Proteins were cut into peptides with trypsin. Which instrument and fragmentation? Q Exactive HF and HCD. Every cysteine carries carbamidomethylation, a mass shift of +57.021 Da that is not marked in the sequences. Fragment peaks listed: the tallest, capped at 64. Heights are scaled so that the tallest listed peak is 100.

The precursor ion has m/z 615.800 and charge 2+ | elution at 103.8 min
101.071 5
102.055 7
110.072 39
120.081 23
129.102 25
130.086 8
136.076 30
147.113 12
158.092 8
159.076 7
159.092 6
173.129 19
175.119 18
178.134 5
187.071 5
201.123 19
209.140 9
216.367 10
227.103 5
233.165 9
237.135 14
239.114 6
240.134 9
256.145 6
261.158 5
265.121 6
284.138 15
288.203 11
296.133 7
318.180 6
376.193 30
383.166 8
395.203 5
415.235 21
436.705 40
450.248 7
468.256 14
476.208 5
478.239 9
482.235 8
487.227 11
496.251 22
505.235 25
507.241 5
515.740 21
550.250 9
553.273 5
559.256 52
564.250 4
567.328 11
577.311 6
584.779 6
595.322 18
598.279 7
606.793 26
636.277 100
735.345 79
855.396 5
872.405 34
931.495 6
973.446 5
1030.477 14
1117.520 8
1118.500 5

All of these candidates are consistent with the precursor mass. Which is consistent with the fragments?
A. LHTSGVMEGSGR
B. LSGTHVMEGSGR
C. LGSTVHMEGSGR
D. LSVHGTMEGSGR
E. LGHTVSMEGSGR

The answer is B, LSGTHVMEGSGR. b and y ions with a match: 10 for A, 16 for B, 12 for C, 11 for D and 8 for E.

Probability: 0.99
Fragment assignments: [(102.06, "immonium E"), (110.07, "immonium H"), (158.09, "y1-NH3"), (159.08, "internal GT"), (173.13, "a2"), (175.12, "y1"), (187.07, "internal EG"), (201.12, "b2"), (209.14, "internal HV-CO"), (237.14, "internal HV"), (239.11, "internal TH"), (240.13, "b3-H2O"), (296.13, "internal GTH"), (376.19, "y4"), (383.17, "internal SGTH"), (395.20, "internal GTHV"), (436.71, "y8^2"), (468.26, "a5"), (478.24, "b5-H2O"), (487.23, "y9^2"), (496.25, "b5"), (505.24, "y5"), (515.74, "y10^2"), (550.25, "y11-H2O^2"), (559.26, "y11^2"), (567.33, "a6"), (577.31, "b6-H2O"), (595.32, "b6"), (606.79, "precursor-H2O^2"), (636.28, "y6"), (735.35, "y7"), (855.40, "b8"), (872.41, "y8"), (973.45, "y9"), (1030.48, "y10")]